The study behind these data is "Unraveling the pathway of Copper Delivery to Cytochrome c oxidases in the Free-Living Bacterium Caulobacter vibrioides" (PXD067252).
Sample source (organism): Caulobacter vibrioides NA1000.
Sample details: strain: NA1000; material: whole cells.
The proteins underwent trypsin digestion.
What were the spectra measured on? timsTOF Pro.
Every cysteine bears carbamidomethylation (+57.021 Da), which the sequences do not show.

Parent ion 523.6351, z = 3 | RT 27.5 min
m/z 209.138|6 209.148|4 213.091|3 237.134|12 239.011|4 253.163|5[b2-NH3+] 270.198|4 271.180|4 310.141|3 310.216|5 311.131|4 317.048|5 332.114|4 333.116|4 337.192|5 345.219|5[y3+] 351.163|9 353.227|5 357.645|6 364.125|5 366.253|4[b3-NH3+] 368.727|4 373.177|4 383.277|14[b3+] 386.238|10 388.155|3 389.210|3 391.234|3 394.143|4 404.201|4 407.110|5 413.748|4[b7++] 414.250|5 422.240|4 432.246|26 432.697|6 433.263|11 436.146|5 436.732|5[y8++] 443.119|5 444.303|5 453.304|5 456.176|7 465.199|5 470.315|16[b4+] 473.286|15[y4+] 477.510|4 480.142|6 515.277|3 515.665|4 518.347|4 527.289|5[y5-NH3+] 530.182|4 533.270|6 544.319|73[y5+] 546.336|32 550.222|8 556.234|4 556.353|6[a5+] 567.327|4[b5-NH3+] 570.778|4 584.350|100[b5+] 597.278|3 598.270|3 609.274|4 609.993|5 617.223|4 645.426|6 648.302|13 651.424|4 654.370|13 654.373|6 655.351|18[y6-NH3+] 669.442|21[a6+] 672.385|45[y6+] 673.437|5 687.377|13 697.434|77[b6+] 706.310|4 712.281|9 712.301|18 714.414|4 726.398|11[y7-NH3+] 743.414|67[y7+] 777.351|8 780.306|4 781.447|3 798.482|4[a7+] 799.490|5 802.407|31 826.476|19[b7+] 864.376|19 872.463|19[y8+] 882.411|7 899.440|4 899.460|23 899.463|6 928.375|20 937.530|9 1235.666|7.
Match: RIISNLEAQAQVAR
Estimated confidence: 99%
PTMs: none
Molecular formula: C66H117N23O21
Calculated monoisotopic mass: 1567.8794 Da
Backbone bonds with an ion: 9 of 13
Protein: non-specific protein-tyrosine kinase (CCNA_00163, A0A0H3C4L4)
Measured neutral mass: 1567.883 Da
Order not fixed by the main ion series: R1-I3, V12-R14